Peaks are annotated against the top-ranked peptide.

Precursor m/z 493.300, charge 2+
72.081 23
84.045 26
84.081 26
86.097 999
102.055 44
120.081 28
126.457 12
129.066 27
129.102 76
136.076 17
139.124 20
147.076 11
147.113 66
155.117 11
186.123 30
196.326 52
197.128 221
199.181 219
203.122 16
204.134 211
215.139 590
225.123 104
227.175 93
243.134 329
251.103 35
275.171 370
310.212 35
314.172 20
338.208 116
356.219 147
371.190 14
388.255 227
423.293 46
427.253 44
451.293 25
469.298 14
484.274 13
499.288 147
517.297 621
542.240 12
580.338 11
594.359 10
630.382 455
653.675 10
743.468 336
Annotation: Imm-L/I 86.097, y5 517.297, a2 215.139, y6 630.382, y3 275.171, y7 743.468, b2 243.134, y4 388.255, int LL-CO 199.181, y2 204.134, b3 356.219, y5-H2O 499.288, b3-H2O 338.208, b2-H2O 225.123, int LL 227.175, y1-H2O 129.102, y1 147.113, a1 102.055, int IEIA 427.253, y2-H2O 186.123, int AG 129.066, Imm-K-NH3 84.081, Imm-E-H2O 84.045, b4-H2O 451.293, int EIA 314.172, int EIAG 371.190, b4 469.298, b5-H2O 580.338
Rank 1: ELLIEIAGK
ID confidence: 0.99
Modifications: none | Chemical formula: C45H80N10O14 | Theoretical neutral mass: 984.5855 Da | Bonds covered: 7 of 8 | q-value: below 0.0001 | Protein: phosphoserine phosphatase (SMACR_05447, A0A8S8ZJR3) | Residues: 420-428 | Taxon: Sordaria macrospora | Precursor neutral mass: 984.585 Da | Order taken from the database: E1-L2

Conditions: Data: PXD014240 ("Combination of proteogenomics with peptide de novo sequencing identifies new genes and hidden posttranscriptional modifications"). The analysed material came from Sordaria macrospora. Protein digestion was performed with trypsin.